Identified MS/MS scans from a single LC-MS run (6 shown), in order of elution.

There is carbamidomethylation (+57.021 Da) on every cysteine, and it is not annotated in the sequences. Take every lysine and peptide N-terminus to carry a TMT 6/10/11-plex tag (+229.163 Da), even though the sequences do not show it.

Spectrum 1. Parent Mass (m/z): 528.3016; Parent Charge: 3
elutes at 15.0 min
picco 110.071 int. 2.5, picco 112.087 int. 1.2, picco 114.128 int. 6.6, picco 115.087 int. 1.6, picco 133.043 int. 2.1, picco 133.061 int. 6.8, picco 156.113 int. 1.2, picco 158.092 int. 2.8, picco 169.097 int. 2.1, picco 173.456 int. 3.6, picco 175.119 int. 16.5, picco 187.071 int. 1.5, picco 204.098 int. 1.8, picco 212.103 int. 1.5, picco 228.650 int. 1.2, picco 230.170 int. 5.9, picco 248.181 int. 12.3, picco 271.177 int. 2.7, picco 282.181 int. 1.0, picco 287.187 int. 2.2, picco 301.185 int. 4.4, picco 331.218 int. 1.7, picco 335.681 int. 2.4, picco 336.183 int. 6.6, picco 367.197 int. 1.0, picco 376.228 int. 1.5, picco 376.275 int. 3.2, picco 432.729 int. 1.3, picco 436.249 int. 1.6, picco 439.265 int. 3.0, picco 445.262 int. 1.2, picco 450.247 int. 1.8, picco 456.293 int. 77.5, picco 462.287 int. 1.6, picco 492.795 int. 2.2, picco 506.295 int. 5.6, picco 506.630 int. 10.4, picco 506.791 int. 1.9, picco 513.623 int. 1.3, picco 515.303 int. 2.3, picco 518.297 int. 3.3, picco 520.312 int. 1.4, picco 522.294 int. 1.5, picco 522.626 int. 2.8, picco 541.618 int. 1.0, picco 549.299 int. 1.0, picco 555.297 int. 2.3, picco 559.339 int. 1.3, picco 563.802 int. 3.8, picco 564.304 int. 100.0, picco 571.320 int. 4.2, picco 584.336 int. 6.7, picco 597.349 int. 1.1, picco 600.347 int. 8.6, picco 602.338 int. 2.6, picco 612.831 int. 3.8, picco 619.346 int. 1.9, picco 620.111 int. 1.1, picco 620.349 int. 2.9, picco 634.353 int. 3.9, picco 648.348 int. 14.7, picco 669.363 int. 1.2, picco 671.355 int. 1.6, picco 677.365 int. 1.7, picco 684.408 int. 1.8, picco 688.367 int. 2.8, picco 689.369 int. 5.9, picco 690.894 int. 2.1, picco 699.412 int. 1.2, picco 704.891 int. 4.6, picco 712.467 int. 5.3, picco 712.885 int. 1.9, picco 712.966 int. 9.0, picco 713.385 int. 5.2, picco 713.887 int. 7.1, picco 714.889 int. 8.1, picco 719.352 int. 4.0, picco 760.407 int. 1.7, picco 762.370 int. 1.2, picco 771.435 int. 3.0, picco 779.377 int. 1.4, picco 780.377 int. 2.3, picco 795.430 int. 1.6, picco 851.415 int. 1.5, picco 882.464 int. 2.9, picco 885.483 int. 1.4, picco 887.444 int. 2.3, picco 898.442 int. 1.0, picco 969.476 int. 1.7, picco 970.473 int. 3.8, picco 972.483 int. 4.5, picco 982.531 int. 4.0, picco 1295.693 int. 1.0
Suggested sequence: TNRPNSIDPALR, 0.99
Modifications: only the fixed ones; Theoretical neutral mass: 1581.8790 Da; Share of listed intensity explained: 59%; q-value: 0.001; Species: Homo sapiens; Specificity: one end was not made by the enzyme
Peak annotations: 112.087 R-NH3 immonium | 158.092 y1-NH3 | 169.097 PA internal | 175.119 y1 | 212.103 PN internal | 228.650 y4(2+) | 230.170 whole tag | 271.177 y2-NH3 | 282.181 PAL internal | 301.185 b3(2+) | 331.218 b1 | 439.265 y4-NH3 | 445.262 b2 | 450.247 b6(2+) | 456.293 y4 | 506.791 b7(2+) | 522.294 precursor-H2O(3+) | 522.626 precursor-NH3(3+) | 555.297 b8-H2O(2+) | 564.304 b8(2+) | 571.320 y5 | 584.336 b3-NH3 | 612.831 b9(2+) | 648.348 b10(2+) | 684.408 y6 | 704.891 b11(2+) | 771.435 y7 | 795.430 b5-NH3 | 882.464 b6-NH3 | 885.483 y8 | 982.531 y9 | 1295.693 b10

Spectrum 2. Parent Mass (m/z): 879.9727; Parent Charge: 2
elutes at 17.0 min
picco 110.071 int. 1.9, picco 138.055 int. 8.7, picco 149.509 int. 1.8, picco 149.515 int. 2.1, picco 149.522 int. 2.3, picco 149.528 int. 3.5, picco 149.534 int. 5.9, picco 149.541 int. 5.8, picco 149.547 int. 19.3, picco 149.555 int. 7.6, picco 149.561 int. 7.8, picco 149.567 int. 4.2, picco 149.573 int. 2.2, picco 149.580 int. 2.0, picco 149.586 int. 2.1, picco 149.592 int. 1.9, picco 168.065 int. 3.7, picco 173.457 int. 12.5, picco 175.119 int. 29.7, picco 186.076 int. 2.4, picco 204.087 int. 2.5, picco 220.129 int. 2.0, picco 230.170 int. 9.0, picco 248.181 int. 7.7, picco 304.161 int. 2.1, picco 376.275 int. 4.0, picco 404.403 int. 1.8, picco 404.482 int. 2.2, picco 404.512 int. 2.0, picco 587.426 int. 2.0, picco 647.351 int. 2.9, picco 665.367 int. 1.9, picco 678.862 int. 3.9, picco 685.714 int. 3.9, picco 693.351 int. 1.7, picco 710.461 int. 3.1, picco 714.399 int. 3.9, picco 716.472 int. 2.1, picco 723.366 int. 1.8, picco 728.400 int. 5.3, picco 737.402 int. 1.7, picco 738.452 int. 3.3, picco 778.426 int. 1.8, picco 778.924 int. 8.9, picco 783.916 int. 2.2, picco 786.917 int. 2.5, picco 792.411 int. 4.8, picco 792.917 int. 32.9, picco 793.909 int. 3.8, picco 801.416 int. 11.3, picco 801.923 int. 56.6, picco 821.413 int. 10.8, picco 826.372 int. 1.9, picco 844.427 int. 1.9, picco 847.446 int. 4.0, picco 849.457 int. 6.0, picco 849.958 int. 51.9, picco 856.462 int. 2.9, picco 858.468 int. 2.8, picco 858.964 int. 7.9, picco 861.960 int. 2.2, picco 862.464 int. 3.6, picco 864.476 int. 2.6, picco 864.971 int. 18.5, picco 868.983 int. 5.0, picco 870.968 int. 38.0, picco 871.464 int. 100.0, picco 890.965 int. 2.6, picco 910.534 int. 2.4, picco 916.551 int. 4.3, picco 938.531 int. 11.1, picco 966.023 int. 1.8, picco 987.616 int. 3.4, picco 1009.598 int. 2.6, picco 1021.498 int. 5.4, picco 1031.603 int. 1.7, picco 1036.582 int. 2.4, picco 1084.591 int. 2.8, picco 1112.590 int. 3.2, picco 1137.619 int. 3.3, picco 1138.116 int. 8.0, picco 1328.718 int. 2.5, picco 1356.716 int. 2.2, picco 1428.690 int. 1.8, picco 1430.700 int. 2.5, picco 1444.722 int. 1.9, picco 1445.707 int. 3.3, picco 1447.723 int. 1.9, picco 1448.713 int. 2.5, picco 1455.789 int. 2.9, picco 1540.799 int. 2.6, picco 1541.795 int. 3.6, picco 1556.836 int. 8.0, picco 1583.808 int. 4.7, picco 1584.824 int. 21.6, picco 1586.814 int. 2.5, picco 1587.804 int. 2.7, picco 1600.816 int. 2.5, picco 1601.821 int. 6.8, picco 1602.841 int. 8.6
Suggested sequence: KEAESSPFVER, carrying a sodium ion in place of a proton (+21.982 Da) at an undetermined site, 0.90
Species: Homo sapiens
Peak annotations: 175.119 y1 | 230.170 whole tag | 304.161 y2 | 587.426 b1 | 647.351 y5 | 678.862 b8(2+) | 710.461 a2 | 728.400 b9(2+) | 738.452 b2 | 783.916 b10-H2O(2+) | 792.917 b10(2+) | 821.413 y7 | 870.968 precursor-H2O(2+) | 871.464 precursor-NH3(2+) | 910.534 a4 | 938.531 b4 | 1021.498 y9 | 1112.590 b6 | 1328.718 a8 | 1356.716 b8 | 1455.789 b9 | 1556.836 a10 | 1584.824 b10

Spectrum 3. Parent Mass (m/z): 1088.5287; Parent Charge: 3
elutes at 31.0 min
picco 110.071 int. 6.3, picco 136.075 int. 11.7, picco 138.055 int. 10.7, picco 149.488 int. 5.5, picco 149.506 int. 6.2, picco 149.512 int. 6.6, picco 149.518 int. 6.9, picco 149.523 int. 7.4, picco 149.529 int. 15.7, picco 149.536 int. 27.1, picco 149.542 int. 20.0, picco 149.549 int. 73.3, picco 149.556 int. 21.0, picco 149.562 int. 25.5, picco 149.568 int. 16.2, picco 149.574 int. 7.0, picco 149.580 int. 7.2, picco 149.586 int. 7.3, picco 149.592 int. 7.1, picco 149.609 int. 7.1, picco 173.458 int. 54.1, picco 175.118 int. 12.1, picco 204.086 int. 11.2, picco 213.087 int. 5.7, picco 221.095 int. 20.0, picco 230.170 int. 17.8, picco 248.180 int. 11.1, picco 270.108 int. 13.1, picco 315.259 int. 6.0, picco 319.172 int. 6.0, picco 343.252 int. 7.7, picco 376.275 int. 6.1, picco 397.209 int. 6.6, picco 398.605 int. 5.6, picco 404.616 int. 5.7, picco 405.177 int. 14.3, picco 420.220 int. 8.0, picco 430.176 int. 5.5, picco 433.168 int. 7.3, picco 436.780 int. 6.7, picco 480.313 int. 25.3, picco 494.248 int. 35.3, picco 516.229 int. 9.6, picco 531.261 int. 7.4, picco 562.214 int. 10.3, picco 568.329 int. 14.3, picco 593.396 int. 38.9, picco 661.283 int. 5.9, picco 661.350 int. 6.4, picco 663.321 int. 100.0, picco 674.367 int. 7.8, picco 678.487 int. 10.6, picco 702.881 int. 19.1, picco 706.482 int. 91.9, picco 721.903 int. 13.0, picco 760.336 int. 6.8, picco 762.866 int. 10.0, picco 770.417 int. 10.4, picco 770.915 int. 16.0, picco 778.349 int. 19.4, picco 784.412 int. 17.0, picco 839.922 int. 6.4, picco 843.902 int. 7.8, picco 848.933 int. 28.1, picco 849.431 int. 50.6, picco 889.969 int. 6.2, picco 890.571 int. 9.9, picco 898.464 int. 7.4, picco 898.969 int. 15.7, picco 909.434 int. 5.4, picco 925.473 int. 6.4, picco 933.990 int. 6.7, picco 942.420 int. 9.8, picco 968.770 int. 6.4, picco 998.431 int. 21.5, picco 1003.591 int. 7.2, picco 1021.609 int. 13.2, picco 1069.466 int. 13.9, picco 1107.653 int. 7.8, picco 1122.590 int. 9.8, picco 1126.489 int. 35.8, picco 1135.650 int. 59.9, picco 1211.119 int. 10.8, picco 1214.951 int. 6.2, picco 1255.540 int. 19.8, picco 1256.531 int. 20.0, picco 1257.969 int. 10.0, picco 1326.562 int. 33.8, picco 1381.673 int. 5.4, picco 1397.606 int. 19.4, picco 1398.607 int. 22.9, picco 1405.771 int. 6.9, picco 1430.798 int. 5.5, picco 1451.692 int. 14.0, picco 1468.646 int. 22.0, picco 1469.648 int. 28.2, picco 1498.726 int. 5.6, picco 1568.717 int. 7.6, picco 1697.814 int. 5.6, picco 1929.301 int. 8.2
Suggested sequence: IHLLPSMNPDGYEVAAAEGAGYN[Deamidated]GWTSGR, 0.99
Modifications: deamidation on N23; Theoretical neutral mass: 3262.5556 Da; Share of listed intensity explained: 57%; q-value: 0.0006; Species: Homo sapiens
Peak annotations: 110.071 H immonium | 136.075 Y immonium | 175.118 y1 | 213.087 PD internal | 230.170 whole tag | 270.108 PDG internal | 315.259 a1 | 319.172 y3 | 343.252 b1 | 420.220 y4 | 430.176 PSMN internal | 436.780 b6-H2O(2+) | 480.313 b2 | 562.214 PDGYE internal | 568.329 b8(2+) | 593.396 b3 | 661.283 PDGYEV internal | 663.321 y6 | 674.367 b10(2+) | 678.487 a4 | 702.881 b11(2+) | 706.482 b4 | 760.336 y7-H2O | 778.349 y7 | 784.412 b12(2+) | 839.922 b13-H2O(2+) | 848.933 b13(2+) | 849.431 b13(2+) isotope | 890.571 b6 | 898.464 b14(2+) | 898.969 b14(2+) isotope | 925.473 b15-NH3(2+) | 933.990 b15(2+) | 998.431 y9 | 1003.591 b7-H2O | 1021.609 b7 | 1069.466 y10 | 1107.653 a8 | 1126.489 y11 | 1135.650 b8 | 1255.540 y12 | 1326.562 y13 | 1397.606 y14 | 1398.607 y14 isotope | 1468.646 y15 | 1469.648 y15 isotope

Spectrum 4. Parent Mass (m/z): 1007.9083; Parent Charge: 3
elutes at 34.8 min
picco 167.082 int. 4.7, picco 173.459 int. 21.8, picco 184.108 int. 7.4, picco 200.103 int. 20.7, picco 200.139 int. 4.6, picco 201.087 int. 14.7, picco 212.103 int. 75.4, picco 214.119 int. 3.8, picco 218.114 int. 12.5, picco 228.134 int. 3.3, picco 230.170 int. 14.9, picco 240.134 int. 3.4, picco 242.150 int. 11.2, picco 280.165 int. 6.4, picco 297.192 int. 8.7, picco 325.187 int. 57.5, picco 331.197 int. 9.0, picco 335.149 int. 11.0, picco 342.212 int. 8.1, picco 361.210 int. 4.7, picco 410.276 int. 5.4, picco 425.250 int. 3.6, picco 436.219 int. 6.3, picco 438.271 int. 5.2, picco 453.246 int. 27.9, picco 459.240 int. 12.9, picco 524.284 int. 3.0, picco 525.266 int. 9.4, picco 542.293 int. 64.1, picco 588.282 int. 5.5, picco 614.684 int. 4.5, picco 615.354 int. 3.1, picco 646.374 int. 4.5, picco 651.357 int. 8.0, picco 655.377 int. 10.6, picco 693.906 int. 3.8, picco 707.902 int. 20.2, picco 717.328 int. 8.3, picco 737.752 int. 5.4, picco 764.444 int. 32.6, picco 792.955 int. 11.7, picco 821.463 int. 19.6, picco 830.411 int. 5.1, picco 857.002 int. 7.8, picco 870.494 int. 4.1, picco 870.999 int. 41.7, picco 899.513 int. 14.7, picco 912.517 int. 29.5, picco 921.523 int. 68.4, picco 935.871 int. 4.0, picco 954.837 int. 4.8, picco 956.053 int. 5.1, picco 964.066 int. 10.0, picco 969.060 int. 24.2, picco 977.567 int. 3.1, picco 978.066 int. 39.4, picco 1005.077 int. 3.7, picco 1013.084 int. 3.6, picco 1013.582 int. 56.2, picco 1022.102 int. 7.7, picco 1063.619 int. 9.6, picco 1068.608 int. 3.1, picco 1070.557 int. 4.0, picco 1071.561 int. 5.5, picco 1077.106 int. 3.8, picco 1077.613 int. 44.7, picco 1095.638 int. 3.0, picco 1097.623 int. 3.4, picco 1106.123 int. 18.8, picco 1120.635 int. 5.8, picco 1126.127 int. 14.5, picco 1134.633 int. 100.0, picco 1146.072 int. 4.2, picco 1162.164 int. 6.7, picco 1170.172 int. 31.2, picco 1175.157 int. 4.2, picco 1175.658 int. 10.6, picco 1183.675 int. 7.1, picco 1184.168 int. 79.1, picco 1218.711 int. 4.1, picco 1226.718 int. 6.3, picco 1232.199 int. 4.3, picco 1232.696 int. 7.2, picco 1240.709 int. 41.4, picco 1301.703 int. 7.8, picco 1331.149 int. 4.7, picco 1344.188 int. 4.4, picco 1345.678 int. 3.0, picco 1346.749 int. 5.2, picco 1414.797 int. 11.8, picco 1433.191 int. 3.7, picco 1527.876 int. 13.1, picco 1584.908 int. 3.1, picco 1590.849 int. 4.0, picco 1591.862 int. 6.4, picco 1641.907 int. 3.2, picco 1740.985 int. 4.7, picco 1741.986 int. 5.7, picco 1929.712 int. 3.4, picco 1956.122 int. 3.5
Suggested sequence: NDEELNKLLGGVTIAQGGVLPNIQA, 0.99
Modifications: only the fixed ones; Theoretical neutral mass: 3020.6912 Da; Share of listed intensity explained: 78%; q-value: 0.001; Specificity: one end was not made by the enzyme
Peak annotations: 184.108 PN-CO internal | 200.103 y2-H2O | 200.139 LN-CO internal | 201.087 y2-NH3 | 212.103 PN internal | 214.119 GGV internal | 218.114 y2 | 228.134 LN internal | 230.170 whole tag | 242.150 IQ internal | 325.187 LPN internal | 331.197 y3 | 438.271 LPNI internal | 453.246 PNIQ internal | 459.240 b2 | 525.266 y5-NH3 | 542.293 y5 | 588.282 b3 | 651.357 b7(2+) | 655.377 y6 | 707.902 b8(2+) | 717.328 b4 | 764.444 b9(2+) | 792.955 b10(2+) | 821.463 b11(2+) | 830.411 b5 | 870.999 b12(2+) | 912.517 b13-H2O(2+) | 921.523 b13(2+) | 969.060 b14-H2O(2+) | 978.066 b14(2+) | 1005.077 b15-NH3(2+) | 1013.582 b15(2+) | 1068.608 b16-H2O(2+) | 1077.613 b16(2+) | 1106.123 b17(2+) | 1126.127 b18-NH3(2+) | 1134.633 b18(2+) | 1175.157 b19-H2O(2+) | 1175.658 b19-NH3(2+) | 1184.168 b19(2+) | 1232.199 b20-NH3(2+) | 1232.696 b20-NH3(2+) isotope | 1240.709 b20(2+) | 1301.703 b7 | 1414.797 b8 | 1527.876 b9 | 1584.908 b10 | 1641.907 b11 | 1740.985 b12 | 1741.986 b12 isotope

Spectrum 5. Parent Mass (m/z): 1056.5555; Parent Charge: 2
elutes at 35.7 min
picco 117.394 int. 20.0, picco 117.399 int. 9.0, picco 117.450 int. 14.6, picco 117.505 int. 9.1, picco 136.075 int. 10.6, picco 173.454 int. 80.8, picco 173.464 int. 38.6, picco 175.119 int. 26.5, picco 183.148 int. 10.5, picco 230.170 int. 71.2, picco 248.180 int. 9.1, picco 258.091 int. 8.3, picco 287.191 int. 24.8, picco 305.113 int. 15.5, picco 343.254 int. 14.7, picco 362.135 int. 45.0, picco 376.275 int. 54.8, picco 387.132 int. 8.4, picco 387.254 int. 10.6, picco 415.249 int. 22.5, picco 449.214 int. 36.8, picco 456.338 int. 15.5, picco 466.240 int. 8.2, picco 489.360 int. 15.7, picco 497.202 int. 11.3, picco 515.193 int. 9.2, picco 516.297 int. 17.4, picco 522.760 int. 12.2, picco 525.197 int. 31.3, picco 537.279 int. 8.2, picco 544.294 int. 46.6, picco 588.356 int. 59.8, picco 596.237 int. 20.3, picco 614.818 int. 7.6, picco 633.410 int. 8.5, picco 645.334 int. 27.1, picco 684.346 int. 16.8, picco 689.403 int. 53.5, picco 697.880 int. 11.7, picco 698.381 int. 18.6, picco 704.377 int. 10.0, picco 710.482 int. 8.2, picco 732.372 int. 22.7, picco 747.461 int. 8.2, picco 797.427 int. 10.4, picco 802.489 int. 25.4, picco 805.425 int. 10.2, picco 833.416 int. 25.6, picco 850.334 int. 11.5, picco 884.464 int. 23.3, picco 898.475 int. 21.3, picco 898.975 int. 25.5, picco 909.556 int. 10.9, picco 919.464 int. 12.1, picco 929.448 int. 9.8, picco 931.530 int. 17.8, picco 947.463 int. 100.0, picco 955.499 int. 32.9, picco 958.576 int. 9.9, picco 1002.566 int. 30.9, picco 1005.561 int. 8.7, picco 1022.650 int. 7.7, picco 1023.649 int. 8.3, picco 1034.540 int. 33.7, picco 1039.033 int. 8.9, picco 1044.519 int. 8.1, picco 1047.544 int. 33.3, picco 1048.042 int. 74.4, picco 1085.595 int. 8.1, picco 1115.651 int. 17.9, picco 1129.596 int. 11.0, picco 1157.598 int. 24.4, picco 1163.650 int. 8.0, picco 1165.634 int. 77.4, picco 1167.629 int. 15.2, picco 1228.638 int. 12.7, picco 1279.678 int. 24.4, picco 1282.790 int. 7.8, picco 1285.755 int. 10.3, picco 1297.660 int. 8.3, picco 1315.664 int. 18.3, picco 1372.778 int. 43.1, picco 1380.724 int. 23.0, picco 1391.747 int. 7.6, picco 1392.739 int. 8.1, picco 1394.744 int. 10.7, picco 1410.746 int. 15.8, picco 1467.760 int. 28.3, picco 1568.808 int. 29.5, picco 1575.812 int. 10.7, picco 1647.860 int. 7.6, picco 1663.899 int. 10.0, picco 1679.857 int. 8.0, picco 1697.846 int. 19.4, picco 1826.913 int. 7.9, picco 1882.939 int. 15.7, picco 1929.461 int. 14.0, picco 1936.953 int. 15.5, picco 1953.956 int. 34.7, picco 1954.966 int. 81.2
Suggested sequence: GQETSTNPIASIFAW[Trp->Kynurenin]TR, 0.90
Modifications: oxidation to kynurenine on W15; Theoretical neutral mass: 2111.0850 Da; Share of listed intensity explained: 45%; Species: Homo sapiens
Peak annotations: 175.119 y1 | 230.170 whole tag | 287.191 b1 | 387.254 a2 | 415.249 b2 | 449.214 y3-NH3 | 466.240 y3 | 516.297 a3 | 537.279 y4 | 544.294 b3 | 645.334 b4 | 684.346 y5 | 704.377 a5 | 732.372 b5 | 797.427 y6 | 805.425 a6 | 833.416 b6 | 884.464 y7 | 919.464 a7 | 929.448 b7-H2O | 947.463 b7 | 955.499 y8 | 1044.519 b8 | 1047.544 precursor-H2O(2+) | 1048.042 precursor-NH3(2+) | 1157.598 b9 | 1165.634 y10 | 1228.638 b10 | 1279.678 y11 | 1297.660 b11-H2O | 1315.664 b11 | 1380.724 y12 | 1410.746 b12-H2O | 1467.760 y13 | 1568.808 y14 | 1575.812 b13 | 1697.846 y15

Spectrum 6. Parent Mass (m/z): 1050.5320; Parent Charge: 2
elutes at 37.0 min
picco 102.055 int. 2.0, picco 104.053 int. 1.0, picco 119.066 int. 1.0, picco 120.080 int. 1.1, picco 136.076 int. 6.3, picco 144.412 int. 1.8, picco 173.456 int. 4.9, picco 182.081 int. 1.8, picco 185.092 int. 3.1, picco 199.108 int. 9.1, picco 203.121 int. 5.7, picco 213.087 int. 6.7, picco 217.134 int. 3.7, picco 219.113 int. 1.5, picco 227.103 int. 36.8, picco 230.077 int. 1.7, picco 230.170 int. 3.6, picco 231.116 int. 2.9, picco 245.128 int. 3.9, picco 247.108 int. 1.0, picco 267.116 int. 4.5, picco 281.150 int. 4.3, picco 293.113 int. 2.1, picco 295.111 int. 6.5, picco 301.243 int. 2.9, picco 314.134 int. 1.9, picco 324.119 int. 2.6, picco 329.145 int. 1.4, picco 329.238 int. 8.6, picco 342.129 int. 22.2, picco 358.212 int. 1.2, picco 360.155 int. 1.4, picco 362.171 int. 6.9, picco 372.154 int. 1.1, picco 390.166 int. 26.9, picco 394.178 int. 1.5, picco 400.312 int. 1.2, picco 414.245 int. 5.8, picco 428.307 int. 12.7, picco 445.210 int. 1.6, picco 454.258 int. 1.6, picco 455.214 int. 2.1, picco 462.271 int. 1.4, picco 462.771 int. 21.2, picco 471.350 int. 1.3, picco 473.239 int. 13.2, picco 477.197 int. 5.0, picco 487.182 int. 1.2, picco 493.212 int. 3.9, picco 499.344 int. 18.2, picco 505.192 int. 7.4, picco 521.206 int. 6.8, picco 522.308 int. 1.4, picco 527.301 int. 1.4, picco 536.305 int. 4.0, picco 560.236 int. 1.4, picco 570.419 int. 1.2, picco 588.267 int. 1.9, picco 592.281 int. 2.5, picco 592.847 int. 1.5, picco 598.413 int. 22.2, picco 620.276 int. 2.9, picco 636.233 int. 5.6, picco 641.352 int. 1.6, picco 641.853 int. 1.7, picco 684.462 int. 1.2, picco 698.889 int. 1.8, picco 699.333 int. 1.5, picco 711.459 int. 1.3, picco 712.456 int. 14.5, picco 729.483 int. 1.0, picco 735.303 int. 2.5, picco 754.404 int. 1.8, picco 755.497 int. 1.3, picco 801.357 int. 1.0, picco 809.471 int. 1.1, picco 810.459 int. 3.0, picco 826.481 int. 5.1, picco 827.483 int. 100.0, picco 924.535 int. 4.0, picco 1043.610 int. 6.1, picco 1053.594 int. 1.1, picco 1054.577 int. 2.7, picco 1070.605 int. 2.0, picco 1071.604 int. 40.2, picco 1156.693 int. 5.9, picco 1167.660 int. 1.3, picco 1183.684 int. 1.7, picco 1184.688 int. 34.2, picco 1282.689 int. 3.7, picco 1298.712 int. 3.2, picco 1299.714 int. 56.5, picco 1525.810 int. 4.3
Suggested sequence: VVAVNDPFIDPEYMVY, 0.99
Modifications: only the fixed ones; Theoretical neutral mass: 2099.0488 Da; Share of listed intensity explained: 84%; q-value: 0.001; Species: Homo sapiens; Specificity: one end was not made by the enzyme
Peak annotations: 102.055 E immonium | 104.053 M immonium | 120.080 F immonium | 136.076 Y immonium | 182.081 y1 | 185.092 DP-CO internal | 199.108 PE-CO internal | 203.121 MV-CO internal | 213.087 DP internal | 217.134 PF-CO internal | 227.103 PE internal | 230.077 ND internal | 230.170 whole tag | 231.116 MV internal | 245.128 PF internal | 267.116 YM-CO internal | 281.150 y2 | 293.113 EY internal | 295.111 YM internal | 301.243 a1 | 324.119 DPE-H2O internal | 329.145 VND internal | 329.238 b1 | 342.129 DPE internal | 358.212 PFI internal | 360.155 DPF internal | 372.154 PEY-H2O internal | 390.166 PEY internal | 394.178 y3-H2O | 400.312 a2 | 428.307 b2 | 455.214 IDPE internal | 471.350 a3 | 473.239 DPFI internal | 499.344 b3 | 505.192 DPEY internal | 521.206 PEYM internal | 570.419 a4 | 598.413 b4 | 620.276 PEYMV internal | 684.462 a5 | 699.333 PFIDPE internal | 712.456 b5 | 809.471 b6-H2O | 810.459 b6-NH3 | 827.483 b6 | 924.535 b7 | 1043.610 a8 | 1053.594 b8-H2O | 1054.577 b8-NH3 | 1071.604 b8 | 1156.693 a9 | 1167.660 b9-NH3 | 1184.688 b9 | 1282.689 b10-NH3 | 1299.714 b10 | 1525.810 b12

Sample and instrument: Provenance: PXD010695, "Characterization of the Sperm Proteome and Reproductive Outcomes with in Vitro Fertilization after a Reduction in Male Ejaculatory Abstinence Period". The sample originates from Homo sapiens. The sample: material: sperm from semen; clinical group: normal. Proteolysis was carried out with trypsin. These are HCD spectra acquired on Orbitrap Fusion.